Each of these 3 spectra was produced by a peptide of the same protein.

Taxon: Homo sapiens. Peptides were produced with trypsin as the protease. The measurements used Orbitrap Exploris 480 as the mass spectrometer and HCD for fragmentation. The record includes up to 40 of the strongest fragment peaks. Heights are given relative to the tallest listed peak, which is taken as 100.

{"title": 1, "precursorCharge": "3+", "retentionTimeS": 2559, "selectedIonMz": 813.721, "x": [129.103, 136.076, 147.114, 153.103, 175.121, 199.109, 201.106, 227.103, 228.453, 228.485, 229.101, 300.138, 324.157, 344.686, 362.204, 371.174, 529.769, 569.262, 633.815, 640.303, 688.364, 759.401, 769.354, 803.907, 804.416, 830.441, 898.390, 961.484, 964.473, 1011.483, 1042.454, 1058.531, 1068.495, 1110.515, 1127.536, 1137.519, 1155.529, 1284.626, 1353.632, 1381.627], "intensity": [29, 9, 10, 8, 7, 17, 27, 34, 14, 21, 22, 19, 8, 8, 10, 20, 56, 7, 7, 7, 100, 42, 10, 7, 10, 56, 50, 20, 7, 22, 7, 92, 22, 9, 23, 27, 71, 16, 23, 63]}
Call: ARGPEEEEIGSPEPMAAPASASQK
Est. probability: 99%
Assigned peaks:
688.364 → y(7)
1058.531 → y(11)
1155.529 → b(11)
1381.627 → b(13)
830.441 → y(9)
529.769 → y(11) 2+
898.390 → b(8)
759.401 → y(8)
227.103 → int. PE
129.103 → y(1)-H2O
201.106 → int. PM-CO
1137.519 → b(11)-H2O
1127.536 → a(11)
1353.632 → a(13)
1011.483 → b(9)
229.101 → int. PM
1068.495 → b(10)
371.174 → int. PMAA
961.484 → y(10)
300.138 → int. PMA
199.109 → int. PE-CO
1284.626 → y(13)
362.204 → y(3)
147.114 → y(1)
769.354 → b(7)
324.157 → int. PEP
344.686 → y(7) 2+
633.815 → y(13)-H2O 2+
640.303 → b(6)
569.262 → b(11)-H2O 2+

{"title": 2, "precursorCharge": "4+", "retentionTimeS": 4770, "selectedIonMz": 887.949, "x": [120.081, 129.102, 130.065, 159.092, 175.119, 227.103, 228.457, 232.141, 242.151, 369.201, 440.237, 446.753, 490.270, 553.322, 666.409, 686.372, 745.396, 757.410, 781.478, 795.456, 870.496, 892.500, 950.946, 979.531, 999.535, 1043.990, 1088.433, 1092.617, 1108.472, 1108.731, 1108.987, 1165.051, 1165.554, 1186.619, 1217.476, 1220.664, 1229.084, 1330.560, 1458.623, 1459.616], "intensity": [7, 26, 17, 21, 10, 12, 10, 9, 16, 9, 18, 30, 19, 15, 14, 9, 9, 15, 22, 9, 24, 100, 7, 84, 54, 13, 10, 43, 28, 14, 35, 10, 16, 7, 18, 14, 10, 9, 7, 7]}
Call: KLESLDALEPEEKAEDCWELQISPELLAHGR
Est. probability: 99%
Assigned peaks:
892.500 → y(8)
979.531 → y(9)
999.535 → b(9)
1092.617 → y(10)
446.753 → y(8) 2+
870.496 → b(8)
159.092 → immonium W
490.270 → y(9) 2+
440.237 → y(4)
1165.554 → b(20) 2+ 13C
242.151 → int. LQ
553.322 → y(5)
757.410 → b(7)
666.409 → y(6)
1043.990 → b(18) 2+
227.103 → int. EP
175.119 → y(1)
1165.051 → b(20) 2+
1229.084 → b(21) 2+
232.141 → y(2)
369.201 → y(3)
686.372 → b(6)
950.946 → b(17) 2+

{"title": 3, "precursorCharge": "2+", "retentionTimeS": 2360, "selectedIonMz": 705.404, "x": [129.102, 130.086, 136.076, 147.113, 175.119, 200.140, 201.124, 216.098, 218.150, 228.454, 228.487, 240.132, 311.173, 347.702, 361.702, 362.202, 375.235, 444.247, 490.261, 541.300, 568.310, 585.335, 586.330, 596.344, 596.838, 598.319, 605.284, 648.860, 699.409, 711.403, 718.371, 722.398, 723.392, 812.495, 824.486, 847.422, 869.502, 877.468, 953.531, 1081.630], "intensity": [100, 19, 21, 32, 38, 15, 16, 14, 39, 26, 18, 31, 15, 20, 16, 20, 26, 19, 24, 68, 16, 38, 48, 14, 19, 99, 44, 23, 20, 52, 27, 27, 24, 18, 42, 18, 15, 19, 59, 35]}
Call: LSQKELLGPPEAK
Est. probability: 99%
Assigned peaks:
129.102 → y(1)-H2O
598.319 → y(6)
541.300 → y(5)
953.531 → y(9)
711.403 → y(7)
586.330 → b(5)
824.486 → y(8)
218.150 → y(2)
1081.630 → y(10)
147.113 → y(1)
648.860 → y(12) 2+
699.409 → b(6)
444.247 → y(4)
596.838 → b(11) 2+
130.086 → y(1)-NH3
812.495 → b(7)
568.310 → b(5)-H2O
201.124 → b(2)
200.140 → y(2)-H2O
869.502 → b(8)
311.173 → b(3)-H2O
596.344 → y(11)-H2O 2+
216.098 → int. SQ

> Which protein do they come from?
Kinesin-like protein KIF22 (KIF22, Q14807).

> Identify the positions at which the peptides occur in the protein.
LSQKELLGPPEAK (388-400), ARGPEEEEIGSPEPMAAPASASQK (402-425), KLESLDALEPEEKAEDCWELQISPELLAHGR (559-589).

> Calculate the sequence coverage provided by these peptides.
10%, that is 68 of 665 residues.